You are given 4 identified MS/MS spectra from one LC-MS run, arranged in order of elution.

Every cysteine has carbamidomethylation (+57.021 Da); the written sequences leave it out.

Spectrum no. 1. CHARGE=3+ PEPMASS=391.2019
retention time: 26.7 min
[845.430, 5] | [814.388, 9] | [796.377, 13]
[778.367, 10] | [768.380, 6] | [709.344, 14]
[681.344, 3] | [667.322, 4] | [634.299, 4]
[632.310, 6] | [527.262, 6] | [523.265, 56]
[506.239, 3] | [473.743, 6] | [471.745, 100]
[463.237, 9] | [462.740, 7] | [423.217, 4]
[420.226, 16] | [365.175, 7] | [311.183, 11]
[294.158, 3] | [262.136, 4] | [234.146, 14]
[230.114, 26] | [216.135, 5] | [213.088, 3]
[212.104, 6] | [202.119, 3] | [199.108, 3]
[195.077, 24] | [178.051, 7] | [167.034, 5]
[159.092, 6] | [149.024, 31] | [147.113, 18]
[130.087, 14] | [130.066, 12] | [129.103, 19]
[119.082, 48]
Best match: TQPGRPDWSK (prob. 99%)
Molecular formula: C51H78N16O16 | Monoisotopic mass: 1170.5782 Da | From protein: NADPH oxidase 5 (NOX5, Q96PH1) | Stretches of unproven order: T1-Q2, G4-R5, P6-D7
Assignments:
m/z 471.745: y8 2+
m/z 523.265: b5-NH3
m/z 230.114: b2
m/z 129.103: y1-H2O
m/z 147.113: y1
m/z 420.226: y3
m/z 130.087: y1-NH3
m/z 709.344: int PGRPDW
m/z 234.146: y2
m/z 311.183: int PGR
m/z 463.237: y8-H2O 2+ isotope
m/z 462.740: y8-H2O 2+
m/z 527.262: y9-NH3 2+
m/z 159.092: Imm-W
m/z 632.310: y5
m/z 212.104: b2-H2O
m/z 845.430: y7
m/z 216.135: y2-H2O
m/z 262.136: b5-NH3 2+
m/z 423.217: y7 2+
m/z 213.088: b2-NH3
m/z 202.119: a2

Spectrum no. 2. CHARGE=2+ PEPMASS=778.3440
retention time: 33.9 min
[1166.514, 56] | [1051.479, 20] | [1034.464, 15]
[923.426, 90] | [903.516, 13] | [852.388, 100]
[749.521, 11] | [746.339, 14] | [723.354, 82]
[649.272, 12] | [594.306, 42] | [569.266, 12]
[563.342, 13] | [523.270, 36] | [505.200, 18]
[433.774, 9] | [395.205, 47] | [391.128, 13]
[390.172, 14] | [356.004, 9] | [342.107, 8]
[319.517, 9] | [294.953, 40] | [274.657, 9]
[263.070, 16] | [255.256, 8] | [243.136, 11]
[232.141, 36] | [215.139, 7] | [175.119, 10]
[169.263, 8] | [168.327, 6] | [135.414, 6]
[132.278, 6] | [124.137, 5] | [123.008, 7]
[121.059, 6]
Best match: LEM[+15.9949]DQAEEAQYGR (prob. 99%)
Molecular formula: C63H98N18O26S | Monoisotopic mass: 1554.6620 Da | From protein: NADPH oxidase 5 (NOX5, Q96PH1) | Stretches of unproven order: L1-E2
Assignments:
m/z 852.388: y7
m/z 923.426: y8
m/z 723.354: y6
m/z 1166.514: y10
m/z 395.205: y3
m/z 594.306: y5
m/z 523.270: y4
m/z 232.141: y2
m/z 1051.479: y9
m/z 505.200: b4
m/z 263.070: int M[+15.9949]D
m/z 1034.464: y9-NH3
m/z 746.339: precursor-CH4SO 2+
m/z 390.172: b3
m/z 391.128: int M[+15.9949]DQ
m/z 243.136: b2
m/z 175.119: y1
m/z 215.139: a2

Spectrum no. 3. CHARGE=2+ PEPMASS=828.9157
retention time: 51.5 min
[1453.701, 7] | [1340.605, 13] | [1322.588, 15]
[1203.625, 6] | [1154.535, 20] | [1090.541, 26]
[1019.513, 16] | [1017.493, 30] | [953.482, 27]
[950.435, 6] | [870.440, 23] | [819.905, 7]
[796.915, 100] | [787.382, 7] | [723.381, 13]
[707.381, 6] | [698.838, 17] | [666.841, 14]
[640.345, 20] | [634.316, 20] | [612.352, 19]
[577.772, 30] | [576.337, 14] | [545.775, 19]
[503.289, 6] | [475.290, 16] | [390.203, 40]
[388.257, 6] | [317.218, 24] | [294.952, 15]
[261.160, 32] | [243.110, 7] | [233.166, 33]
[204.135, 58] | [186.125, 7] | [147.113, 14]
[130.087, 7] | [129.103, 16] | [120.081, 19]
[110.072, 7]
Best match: FLELHM[+15.9949]YMTSALGK (prob. 99%)
Molecular formula: C75H117N17O21S2 | Monoisotopic mass: 1655.8051 Da | From protein: NADPH oxidase 5 (NOX5, Q96PH1) | Stretches of unproven order: F1-L2
Assignments:
m/z 796.915: precursor-CH4SO 2+
m/z 204.135: y2
m/z 390.203: b3
m/z 233.166: a2
m/z 261.160: b2
m/z 1017.493: b8-CH4SO
m/z 577.772: y10 2+
m/z 953.482: y9-CH4SO
m/z 1090.541: y10-CH4SO
m/z 317.218: y3
m/z 870.440: y8
m/z 1154.535: y10
m/z 634.316: y11 2+
m/z 640.345: b5
m/z 545.775: y10-CH4SO 2+
m/z 120.081: Imm-F
m/z 612.352: a5
m/z 698.838: y12 2+
m/z 129.103: y1-H2O
m/z 475.290: y5
m/z 1322.588: b11-H2O
m/z 147.113: y1
m/z 666.841: y12-CH4SO 2+
m/z 576.337: y6
m/z 723.381: b6-CH4SO
m/z 1340.605: b11
m/z 819.905: precursor-H2O 2+
m/z 186.125: y2-H2O
m/z 130.087: y1-NH3
m/z 110.072: Imm-H
m/z 1453.701: b12
m/z 787.382: b6
m/z 388.257: y4
m/z 707.381: y7
m/z 503.289: b4
m/z 950.435: b7
m/z 1203.625: y11-CH4SO

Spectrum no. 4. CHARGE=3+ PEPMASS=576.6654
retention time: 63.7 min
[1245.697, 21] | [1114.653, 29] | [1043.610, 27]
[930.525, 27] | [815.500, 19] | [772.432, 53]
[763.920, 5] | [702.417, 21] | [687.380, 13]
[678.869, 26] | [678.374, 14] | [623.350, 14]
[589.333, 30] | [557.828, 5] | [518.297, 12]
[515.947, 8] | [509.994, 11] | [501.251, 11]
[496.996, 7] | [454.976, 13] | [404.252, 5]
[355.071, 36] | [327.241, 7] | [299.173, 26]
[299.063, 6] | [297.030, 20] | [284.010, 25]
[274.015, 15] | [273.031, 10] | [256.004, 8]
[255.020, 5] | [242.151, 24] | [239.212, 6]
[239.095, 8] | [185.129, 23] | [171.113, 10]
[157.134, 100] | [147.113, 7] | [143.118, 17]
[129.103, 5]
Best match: AIGLQMALDLLANKEK (prob. 99%)
Molecular formula: C76H134N20O23S | Monoisotopic mass: 1726.9651 Da | From protein: NADPH oxidase 5 (NOX5, Q96PH1) | Stretches of unproven order: A1-I2, K14-E15
Assignments:
m/z 157.134: a2
m/z 772.432: y14 2+
m/z 589.333: y5
m/z 1114.653: y10
m/z 1043.610: y9
m/z 930.525: y8
m/z 299.173: int GLQ
m/z 678.869: y12-NH3 2+
m/z 242.151: b3
m/z 185.129: b2
m/z 1245.697: y11
m/z 702.417: y6
m/z 815.500: y7
m/z 143.118: int IG-CO
m/z 678.374: y12-H2O 2+
m/z 623.350: y11 2+
m/z 687.380: y12 2+
m/z 518.297: y4
m/z 171.113: int IG
m/z 147.113: y1
m/z 557.828: y10 2+
m/z 129.103: y1-H2O
m/z 763.920: y14-NH3 2+
m/z 404.252: y3

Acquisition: The sample was taken from Homo sapiens. Cleavage enzyme: trypsin. Precursor fragmentation: HCD.